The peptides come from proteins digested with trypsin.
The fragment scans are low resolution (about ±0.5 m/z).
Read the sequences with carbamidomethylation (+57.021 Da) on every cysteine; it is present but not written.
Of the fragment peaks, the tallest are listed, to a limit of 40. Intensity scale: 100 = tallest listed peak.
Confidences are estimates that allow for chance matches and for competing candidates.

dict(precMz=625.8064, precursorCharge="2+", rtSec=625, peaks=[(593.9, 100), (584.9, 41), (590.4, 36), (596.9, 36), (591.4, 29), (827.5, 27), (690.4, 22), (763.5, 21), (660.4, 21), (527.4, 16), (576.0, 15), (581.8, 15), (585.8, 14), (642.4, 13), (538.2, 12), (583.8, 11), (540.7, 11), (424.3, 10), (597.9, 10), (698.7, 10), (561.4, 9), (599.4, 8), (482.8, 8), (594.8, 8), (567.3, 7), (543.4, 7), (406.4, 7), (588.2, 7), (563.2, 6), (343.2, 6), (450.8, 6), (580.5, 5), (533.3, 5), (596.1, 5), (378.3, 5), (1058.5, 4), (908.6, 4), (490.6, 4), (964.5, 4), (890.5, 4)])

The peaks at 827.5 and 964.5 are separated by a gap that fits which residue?
The spacing of 137.0 matches histidine (H), whose residue mass is 137.1.

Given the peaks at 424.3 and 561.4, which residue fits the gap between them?
A gap of 137.1 fits histidine (H), residue mass 137.1.

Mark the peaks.
343.2 y3 +PAR; 690.4 y6 +VTM(ox); 827.5 y7 +H; 964.5 y8 +H; 482.8 y8(2+); 424.3 b4; 561.4 b5 +H; 660.4 b6 +V; 908.6 b8 +TM(ox); 406.4 b4-18; 543.4 b5-18; 642.4 b6-18; 890.5 b8-18; 1058.5 b10-18; 533.3 a5

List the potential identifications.
GTQHHVTM(ox)PAR
Conf.: confident
Other possibilities: none found

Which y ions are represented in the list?
y3, y6, y7 and y8.

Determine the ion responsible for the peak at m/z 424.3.
The annotation at m/z 424.3 is b4, which stands for the first 4 residues (GTQH), charge 1+.